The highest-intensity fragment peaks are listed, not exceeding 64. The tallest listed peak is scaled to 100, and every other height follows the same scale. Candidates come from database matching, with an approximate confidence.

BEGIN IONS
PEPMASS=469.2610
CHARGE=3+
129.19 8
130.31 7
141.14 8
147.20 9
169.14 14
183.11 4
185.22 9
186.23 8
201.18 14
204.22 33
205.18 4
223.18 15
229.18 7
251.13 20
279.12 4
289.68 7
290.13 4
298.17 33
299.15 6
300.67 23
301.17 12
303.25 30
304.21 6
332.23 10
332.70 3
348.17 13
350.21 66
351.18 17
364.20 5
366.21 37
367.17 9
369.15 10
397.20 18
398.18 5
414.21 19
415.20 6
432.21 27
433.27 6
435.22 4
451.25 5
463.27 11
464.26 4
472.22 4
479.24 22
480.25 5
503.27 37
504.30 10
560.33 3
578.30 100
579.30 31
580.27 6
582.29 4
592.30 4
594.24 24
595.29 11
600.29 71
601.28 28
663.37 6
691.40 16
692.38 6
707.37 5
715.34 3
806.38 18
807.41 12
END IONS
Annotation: 147.20 -> y1; 204.22 -> y2; 303.25 -> y3; 432.21 -> y4; 503.27 -> y5; 600.29 -> y6; 300.67 -> y6++; 715.34 -> y7; 472.22 -> y9++; 350.21 -> b3; 463.27 -> b4; 578.30 -> b5; 289.68 -> b5++; 691.40 -> b6; 806.38 -> b7; 129.19 -> y1-H2O; 414.21 -> y4-H2O; 582.29 -> y6-H2O; 332.23 -> b3-H2O; 560.33 -> b5-H2O; 185.22 -> a2; 351.18 -> b3 iso1; 433.27 -> y4 iso1; 464.26 -> b4 iso1; 504.30 -> y5 iso1; 579.30 -> b5 iso1; 601.28 -> y6 iso1; 692.38 -> b6 iso1; 807.41 -> b7 iso1
First choice: VIHIDIDPAEVGK [confident, 99%]
Molecular formula: C63H104N16O20
Precursor error: -0.1 ppm
Explained intensity: 63%
Backbone bonds with an ion: 10 of 12
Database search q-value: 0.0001
Taxon: Trichodesmium erythraeum
Measured neutral mass: 1404.761 Da

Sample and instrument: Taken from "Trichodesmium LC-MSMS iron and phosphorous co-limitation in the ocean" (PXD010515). organism=Trichodesmium erythraeum IMS101. Recorded for this sample: strain: IMS101. The protease used was trypsin. Instrument = Orbitrap Fusion. Fragment tolerance: 0.5 m/z.